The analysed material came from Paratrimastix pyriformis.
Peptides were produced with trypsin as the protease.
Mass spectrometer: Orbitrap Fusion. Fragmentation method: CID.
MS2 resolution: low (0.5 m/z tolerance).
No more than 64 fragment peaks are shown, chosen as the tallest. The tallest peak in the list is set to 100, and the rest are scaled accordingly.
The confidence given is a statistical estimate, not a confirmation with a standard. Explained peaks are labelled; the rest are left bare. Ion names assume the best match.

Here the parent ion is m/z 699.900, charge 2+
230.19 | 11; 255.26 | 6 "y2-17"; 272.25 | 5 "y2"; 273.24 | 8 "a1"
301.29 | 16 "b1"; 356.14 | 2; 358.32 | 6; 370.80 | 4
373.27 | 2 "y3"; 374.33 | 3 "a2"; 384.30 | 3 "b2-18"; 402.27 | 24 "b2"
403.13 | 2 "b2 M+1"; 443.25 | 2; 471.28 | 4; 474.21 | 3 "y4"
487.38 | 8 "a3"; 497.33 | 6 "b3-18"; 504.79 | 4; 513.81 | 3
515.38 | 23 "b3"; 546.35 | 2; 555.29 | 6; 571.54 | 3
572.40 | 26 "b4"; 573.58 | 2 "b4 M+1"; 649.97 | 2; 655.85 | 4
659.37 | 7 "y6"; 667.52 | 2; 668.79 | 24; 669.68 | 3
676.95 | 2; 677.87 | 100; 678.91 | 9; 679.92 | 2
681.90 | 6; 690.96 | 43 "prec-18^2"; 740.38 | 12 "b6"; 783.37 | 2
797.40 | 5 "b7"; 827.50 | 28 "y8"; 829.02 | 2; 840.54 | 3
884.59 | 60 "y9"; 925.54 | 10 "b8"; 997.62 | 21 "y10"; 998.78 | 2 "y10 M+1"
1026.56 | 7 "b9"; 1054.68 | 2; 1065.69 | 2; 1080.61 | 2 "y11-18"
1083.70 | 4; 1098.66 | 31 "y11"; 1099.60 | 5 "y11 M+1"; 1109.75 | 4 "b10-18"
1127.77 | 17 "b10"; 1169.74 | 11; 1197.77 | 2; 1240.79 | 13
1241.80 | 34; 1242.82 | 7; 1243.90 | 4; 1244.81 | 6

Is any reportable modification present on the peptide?
Yep: a TMT 6/10/11-plex tag on the N-terminus.

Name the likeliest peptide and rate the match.
[+229.1629]-ATLGPAGQTTPR (99%)

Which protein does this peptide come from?
Calponin-homology (CH) domain-containing protein (PAPYR_3192, A0ABQ8UUY8), residues 1376 to 1387.